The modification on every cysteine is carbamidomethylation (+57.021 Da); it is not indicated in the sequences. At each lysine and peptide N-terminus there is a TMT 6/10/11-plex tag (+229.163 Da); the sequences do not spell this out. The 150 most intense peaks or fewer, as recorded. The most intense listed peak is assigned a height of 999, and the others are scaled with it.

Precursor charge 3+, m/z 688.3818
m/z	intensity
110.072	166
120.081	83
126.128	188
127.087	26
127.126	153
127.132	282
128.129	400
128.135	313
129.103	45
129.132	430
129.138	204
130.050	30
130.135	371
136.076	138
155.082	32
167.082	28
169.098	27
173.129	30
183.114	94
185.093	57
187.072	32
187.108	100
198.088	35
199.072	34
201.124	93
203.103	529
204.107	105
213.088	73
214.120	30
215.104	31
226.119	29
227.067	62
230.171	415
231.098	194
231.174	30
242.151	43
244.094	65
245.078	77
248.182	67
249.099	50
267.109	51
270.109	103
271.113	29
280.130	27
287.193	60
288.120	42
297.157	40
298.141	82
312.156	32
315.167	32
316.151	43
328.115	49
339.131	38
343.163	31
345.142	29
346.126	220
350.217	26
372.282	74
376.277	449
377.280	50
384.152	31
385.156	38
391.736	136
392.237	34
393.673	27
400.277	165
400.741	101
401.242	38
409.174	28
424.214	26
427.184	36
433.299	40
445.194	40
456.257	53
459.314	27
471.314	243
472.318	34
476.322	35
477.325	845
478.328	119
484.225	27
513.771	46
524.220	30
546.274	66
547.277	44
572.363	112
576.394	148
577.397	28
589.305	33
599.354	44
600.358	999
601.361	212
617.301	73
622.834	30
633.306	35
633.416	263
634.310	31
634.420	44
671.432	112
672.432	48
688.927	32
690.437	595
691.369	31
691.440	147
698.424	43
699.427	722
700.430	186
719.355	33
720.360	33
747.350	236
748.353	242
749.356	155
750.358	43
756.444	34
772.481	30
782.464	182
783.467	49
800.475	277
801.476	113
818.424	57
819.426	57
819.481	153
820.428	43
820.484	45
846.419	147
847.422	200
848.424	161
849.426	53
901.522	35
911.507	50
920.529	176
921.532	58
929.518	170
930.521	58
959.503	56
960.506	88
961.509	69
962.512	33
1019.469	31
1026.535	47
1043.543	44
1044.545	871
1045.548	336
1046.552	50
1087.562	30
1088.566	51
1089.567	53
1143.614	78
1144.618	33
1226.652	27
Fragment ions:
- 126.128: reporter ion
- 127.126: reporter ion
- 127.132: reporter ion
- 128.129: reporter ion
- 128.135: reporter ion
- 129.132: reporter ion
- 129.138: reporter ion
- 130.135: reporter ion
- 173.129: VT-28 internal
- 183.114: VT-18 internal
- 187.072: EG internal
- 187.108: N(+0.98)V-28 internal
- 201.124: VT internal
- 203.103: TE-28 internal
- 204.107: TE-28 internal 13C
- 213.088: TE-18 internal
- 214.120: GGV internal
- 215.104: N(+0.98)V internal
- 227.067: EN(+0.98)-18 internal
- 230.171: cleaved tag
- 231.098: TE internal
- 231.174: cleaved tag 13C
- 244.094: EGG internal
- 245.078: EN(+0.98) internal
- 270.109: TEG-18 internal
- 271.113: TEG-18 internal 13C
- 287.193: b1
- 288.120: TEG internal
- 298.141: N(+0.98)VT-18 internal
- 315.167: GGVT internal
- 316.151: N(+0.98)VT internal
- 328.115: TEN(+0.98)-18 internal
- 343.163: EGGV internal
- 345.142: TEGG internal
- 346.126: TEN(+0.98) internal
- 372.282: a2
- 376.277: y1
- 377.280: y1 13C
- 400.277: b2
- 445.194: VTEN(+0.98) internal
- 459.314: y2-18
- 471.314: b3
- 472.318: b3 13C
- 477.325: y2
- 478.328: y2 13C
- 572.363: a4
- 576.394: y3
- 577.397: y3 13C
- 600.358: b4
- 601.361: b4 13C
- 633.416: y4
- 634.420: y4 13C
- 671.432: a5
- 672.432: a5 13C
- 690.437: y5
- 691.440: y5 13C
- 699.427: b5
- 700.430: b5 13C
- 772.481: a6
- 782.464: b6-18
- 783.467: b6-18 13C
- 800.475: b6
- 801.476: b6 13C
- 819.481: y6
- 820.484: y6 13C
- 901.522: a7
- 911.507: b7-18
- 920.529: y7
- 921.532: y7 13C
- 929.518: b7
- 930.521: b7 13C
- 1026.535: b8-18
- 1044.545: b8
- 1045.548: b8 13C
- 1046.552: b8 13C2
- 1143.614: b9
- 1144.618: b9 13C
- 1226.652: b10-18
Candidate: GIAEVTEN(+0.98)VTEGGVTK
Estimated confidence: high
Share of listed intensity explained: 76%; Bond coverage: 15 of 15; Source protein: P2X purinoceptor 7 (P2rx7, Q9Z1M0); Protein positions: 67-82; Protein's organism: Mus musculus; Residues whose order the peaks leave open: none

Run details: Taxon: Mus musculus. Experimental condition: strain: C57BL/6J; material: pancreatic islets.